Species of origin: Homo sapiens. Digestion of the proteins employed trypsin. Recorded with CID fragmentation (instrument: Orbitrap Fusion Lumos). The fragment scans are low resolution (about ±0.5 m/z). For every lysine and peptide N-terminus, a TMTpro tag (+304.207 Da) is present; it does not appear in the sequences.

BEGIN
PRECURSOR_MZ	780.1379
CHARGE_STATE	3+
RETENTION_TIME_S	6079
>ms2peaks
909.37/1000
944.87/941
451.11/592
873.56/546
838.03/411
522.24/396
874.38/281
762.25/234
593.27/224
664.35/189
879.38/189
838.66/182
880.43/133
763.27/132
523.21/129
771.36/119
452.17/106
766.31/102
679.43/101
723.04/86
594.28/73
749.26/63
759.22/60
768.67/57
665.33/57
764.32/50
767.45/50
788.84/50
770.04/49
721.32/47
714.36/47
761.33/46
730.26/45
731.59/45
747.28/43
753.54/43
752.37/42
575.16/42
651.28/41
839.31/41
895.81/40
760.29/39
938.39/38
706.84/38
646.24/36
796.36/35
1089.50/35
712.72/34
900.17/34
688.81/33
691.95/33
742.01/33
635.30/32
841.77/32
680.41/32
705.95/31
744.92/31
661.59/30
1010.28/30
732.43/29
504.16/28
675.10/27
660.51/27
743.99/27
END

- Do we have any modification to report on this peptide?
  Negative.

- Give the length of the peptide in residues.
  17 residues in total.

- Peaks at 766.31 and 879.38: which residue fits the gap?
  gap=113.07; residue=leucine or isoleucine (L/I); residue mass=113.08

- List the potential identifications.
  YQAVLPIQTGSLVAAAK
Probability correct: 99%

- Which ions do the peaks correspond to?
  - 451.11: y1
- 452.17: y1 iso1
- 522.24: y2
- 523.21: y2 iso1
- 593.27: y3
- 594.28: y3 iso1
- 664.35: y4
- 665.33: y4 iso1
- 679.43: b10-H2O 2+
- 723.04: b11-H2O 2+
- 749.26: b4-NH3
- 766.31: b4
- 767.45: b4 iso1
- 838.03: b13 2+
- 873.56: b14 2+
- 879.38: b5
- 880.43: b5 iso1
- 909.37: b15 2+
- 944.87: b16 2+
- 1089.50: b7

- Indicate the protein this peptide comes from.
  Male-specific lethal 1 homolog (MSL1, Q68DK7), residues 131 to 147.

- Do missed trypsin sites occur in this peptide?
  None.